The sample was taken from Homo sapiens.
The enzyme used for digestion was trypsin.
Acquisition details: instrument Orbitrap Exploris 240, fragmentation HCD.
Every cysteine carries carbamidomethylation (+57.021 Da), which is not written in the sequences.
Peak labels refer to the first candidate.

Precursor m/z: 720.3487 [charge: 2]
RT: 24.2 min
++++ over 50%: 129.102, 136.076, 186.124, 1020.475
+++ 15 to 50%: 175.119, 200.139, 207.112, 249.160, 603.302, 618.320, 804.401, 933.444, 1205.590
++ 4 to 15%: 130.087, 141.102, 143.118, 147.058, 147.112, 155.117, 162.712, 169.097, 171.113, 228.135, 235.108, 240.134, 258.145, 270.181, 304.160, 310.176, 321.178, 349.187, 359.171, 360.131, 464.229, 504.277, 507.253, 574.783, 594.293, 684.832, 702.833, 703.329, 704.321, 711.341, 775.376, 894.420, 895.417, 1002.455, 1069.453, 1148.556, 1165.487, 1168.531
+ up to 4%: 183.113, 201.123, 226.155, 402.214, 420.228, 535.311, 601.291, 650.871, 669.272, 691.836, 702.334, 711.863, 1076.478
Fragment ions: y1 175.119, y2 304.160, y4 504.277, y5 618.320, y6 804.401, y7 933.444, y8 1020.475, y9 1148.556, y9²⁺ 574.783, y10 1205.590, y10²⁺ 603.302, y11²⁺ 684.832, b2 235.108, b4 420.228, b5 507.253, y5-NH3 601.291, y8-H2O 1002.455, y10-H2O²⁺ 594.293, b4-H2O 402.214, a2 207.112, parent-H2O²⁺ 711.341, internal TV-H2O 183.113, internal GK 186.124, internal TV 201.123, internal YGK 349.187, Y immonium 136.076
Match: AYGKSEWNTVER (confident)
Modifications: none
Molecular formula: C63H94N18O21
Precursor error: -0.9 ppm
Explained intensity: 60%
Cleavages seen: 10 of 11
Protein: Pescadillo homolog (PES1, O00541)
Position in protein: 95-106
Organism: Homo sapiens
Neutral mass: 1438.683 Da
Residues whose order the peaks leave open: T9-V10